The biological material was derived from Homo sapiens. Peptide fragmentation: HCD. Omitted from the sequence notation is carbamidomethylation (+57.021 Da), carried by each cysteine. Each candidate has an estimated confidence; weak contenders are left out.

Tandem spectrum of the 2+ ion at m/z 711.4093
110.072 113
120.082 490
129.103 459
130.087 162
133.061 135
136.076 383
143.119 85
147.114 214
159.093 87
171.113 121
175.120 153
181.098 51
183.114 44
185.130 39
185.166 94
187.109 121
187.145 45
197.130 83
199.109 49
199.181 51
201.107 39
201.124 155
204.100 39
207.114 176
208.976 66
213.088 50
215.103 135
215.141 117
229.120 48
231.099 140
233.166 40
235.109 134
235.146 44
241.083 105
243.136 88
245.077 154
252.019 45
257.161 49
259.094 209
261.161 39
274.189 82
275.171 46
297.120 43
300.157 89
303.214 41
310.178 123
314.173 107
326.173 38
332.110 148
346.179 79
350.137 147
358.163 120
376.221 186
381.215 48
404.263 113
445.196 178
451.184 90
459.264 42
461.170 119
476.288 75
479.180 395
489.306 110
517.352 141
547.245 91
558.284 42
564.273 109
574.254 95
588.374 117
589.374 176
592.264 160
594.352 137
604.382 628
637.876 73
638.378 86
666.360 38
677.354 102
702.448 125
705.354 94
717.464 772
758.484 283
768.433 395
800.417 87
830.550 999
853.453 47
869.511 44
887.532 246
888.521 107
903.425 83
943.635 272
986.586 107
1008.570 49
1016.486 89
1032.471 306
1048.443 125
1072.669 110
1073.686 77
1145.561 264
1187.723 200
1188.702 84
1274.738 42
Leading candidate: FSDEILLSLTRK (confident)
Formula: C64H108N16O20
Error: +8.1 ppm
Explained intensity: 53%
Backbone bonds with an ion: 11 of 11
Protein match: Protein O-glucosyltransferase 3 (POGLUT3, Q7Z4H8)
Species: Homo sapiens
Peak identities: 120.082 -> immonium F; 129.103 -> y1-H2O; 130.087 -> y1-NH3; 147.114 -> y1; 183.114 -> internal LS-H2O; 187.145 -> internal LT-CO; 197.130 -> internal LT-H2O; 201.124 -> internal LS; 207.114 -> a2; 215.141 -> internal LT; 235.109 -> b2; 243.136 -> internal EI; 245.077 -> internal DE; 303.214 -> y2; 332.110 -> internal SDE; 350.137 -> b3; 358.163 -> internal DEI; 404.263 -> y3; 445.196 -> internal SDEI; 451.184 -> a4; 461.170 -> b4-H2O; 479.180 -> b4; 517.352 -> y4; 564.273 -> a5; 574.254 -> b5-H2O; 592.264 -> b5; 594.352 -> y10++; 604.382 -> y5; 637.876 -> y11++; 638.378 -> y11++ isotope; 677.354 -> a6; 705.354 -> b6; 717.464 -> y6; 800.417 -> b7-H2O; 830.550 -> y7; 943.635 -> y8; 1072.669 -> y9; 1274.738 -> y11